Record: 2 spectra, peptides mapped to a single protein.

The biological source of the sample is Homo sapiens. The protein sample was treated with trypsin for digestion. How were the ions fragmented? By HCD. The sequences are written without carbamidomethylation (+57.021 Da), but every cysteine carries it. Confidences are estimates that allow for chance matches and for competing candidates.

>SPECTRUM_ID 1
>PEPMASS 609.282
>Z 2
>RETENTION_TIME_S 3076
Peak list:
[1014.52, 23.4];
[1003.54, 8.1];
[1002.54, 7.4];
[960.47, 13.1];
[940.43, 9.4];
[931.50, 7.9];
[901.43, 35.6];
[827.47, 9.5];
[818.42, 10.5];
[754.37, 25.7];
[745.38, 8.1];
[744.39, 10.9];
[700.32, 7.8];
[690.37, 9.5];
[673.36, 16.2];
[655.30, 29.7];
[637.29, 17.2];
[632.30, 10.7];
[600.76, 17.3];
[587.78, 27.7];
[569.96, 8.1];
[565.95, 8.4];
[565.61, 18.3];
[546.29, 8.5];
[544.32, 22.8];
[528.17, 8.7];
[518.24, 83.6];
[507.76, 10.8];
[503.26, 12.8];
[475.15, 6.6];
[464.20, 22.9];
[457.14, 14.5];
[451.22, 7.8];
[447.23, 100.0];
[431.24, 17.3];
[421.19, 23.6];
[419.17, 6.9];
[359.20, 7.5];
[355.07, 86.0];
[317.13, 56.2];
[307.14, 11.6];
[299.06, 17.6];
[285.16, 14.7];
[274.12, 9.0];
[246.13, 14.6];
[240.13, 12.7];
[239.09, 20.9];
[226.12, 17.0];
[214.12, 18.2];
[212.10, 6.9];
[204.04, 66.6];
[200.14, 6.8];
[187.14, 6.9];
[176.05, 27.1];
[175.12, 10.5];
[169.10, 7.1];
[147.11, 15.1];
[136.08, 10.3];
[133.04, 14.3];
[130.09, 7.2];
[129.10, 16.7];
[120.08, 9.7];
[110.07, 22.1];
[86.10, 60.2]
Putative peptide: [Carbamyl]-CLFVHPNCK [99%]
Matched peaks: y1 = 147.11, y2 = 307.14, y3 = 421.19, y4 = 518.24, y5 = 655.30, y6 = 754.37, y7 = 901.43, y7^2 = 451.22, y8 = 1014.52, y8^2 = 507.76, b1 = 204.04, b2 = 317.13, b3 = 464.20, b5 = 700.32, y1-18 = 129.10, y1-17 = 130.09, a1 = 176.05, internal PN = 212.10, imm. L/I = 86.10, imm. H = 110.07, imm. F = 120.08, imm. C(cam) = 133.04
Probably co-isolated: VNALQAELTEK (2+), giving b2 = 214.12, b3 = 285.16, y6 = 690.37, y7 = 818.42, y8 = 931.50

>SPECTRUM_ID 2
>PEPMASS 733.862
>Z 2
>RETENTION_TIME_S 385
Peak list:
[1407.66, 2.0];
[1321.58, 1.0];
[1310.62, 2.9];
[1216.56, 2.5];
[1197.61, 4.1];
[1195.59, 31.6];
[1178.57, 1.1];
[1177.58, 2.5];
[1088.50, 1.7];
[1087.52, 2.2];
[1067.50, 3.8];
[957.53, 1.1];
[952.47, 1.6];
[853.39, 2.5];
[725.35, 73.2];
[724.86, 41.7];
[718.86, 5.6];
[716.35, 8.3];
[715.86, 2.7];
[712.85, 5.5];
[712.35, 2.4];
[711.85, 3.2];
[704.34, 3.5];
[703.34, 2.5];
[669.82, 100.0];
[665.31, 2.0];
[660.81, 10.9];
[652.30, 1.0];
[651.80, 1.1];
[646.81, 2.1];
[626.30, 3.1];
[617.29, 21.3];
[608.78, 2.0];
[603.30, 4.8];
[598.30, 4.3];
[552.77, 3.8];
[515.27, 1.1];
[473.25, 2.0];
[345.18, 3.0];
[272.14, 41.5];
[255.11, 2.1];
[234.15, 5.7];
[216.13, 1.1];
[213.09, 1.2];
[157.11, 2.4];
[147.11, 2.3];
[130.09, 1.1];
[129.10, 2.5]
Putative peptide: RDSRVSTSSQESK [99%]
Matched peaks: y1 = 147.11, y2 = 234.15, y6 = 665.31, y8 = 853.39, y11 = 1195.59, y11^2 = 598.30, y12 = 1310.62, b2 = 272.14, b4 = 515.27, b10^2 = 552.77, b11^2 = 617.29, b12^2 = 660.81, y1-18 = 129.10, y1-17 = 130.09, y2-18 = 216.13, y3-18 = 345.18, y11-18 = 1177.58, y11-17 = 1178.57, b2-17 = 255.11, b10-17 = 1087.52, b11-17 = 1216.56, b11-17^2 = 608.78, b12-18^2 = 651.80, b12-17^2 = 652.30, p-18^2 = 724.86, p-17^2 = 725.35

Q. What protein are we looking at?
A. Zinc finger CCCH domain-containing protein 14 (ZC3H14, Q6PJT7).

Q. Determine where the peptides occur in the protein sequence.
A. RDSRVSTSSQESK (127-139), CLFVHPNCK (634-642).

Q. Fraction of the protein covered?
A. Coverage 3% (22/736 residues).